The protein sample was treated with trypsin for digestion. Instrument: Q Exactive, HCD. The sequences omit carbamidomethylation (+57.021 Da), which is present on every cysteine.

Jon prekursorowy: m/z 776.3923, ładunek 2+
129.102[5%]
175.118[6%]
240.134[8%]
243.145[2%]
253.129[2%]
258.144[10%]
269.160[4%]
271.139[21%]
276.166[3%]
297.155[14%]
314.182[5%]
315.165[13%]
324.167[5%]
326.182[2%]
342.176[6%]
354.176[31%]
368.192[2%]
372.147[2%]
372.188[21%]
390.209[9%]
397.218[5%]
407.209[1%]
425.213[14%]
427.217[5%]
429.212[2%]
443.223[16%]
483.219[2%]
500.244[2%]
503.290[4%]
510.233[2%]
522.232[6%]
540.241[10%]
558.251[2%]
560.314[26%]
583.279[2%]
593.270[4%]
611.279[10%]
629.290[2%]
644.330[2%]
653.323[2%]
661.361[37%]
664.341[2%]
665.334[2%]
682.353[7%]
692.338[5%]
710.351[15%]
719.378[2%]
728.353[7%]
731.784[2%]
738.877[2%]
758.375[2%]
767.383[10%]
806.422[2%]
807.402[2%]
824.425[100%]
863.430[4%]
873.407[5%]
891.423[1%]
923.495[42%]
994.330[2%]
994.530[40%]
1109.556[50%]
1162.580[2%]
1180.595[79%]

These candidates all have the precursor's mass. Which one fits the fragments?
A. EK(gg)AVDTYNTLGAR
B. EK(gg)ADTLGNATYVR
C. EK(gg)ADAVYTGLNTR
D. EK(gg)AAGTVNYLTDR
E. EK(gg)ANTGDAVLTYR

Candidate C, EK(gg)ADAVYTGLNTR. Count the b and y ions that match: 6 for A, 7 for B, 18 for C, 5 for D and 5 for E.

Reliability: very high, 99%
Marked peaks:
175.12 → y1
276.17 → y2
314.18 → internal-K(gg)A
354.18 → b2-18
372.19 → b2
390.21 → y3
425.21 → b3-18
429.21 → internal-K(gg)AD
443.22 → b3
500.24 → internal-K(gg)ADA
503.29 → y4
540.24 → b4-18
558.25 → b4
560.31 → y5
611.28 → b5-18
629.29 → b5
644.33 → y6-17
661.36 → y6
710.35 → b6-18
728.35 → b6
767.38 → p-18(2+)
806.42 → y7-18
807.40 → y7-17
824.43 → y7
863.43 → a7
873.41 → b7-18
891.42 → b7
923.50 → y8
994.53 → y9
1109.56 → y10
1162.58 → b10
1180.60 → y11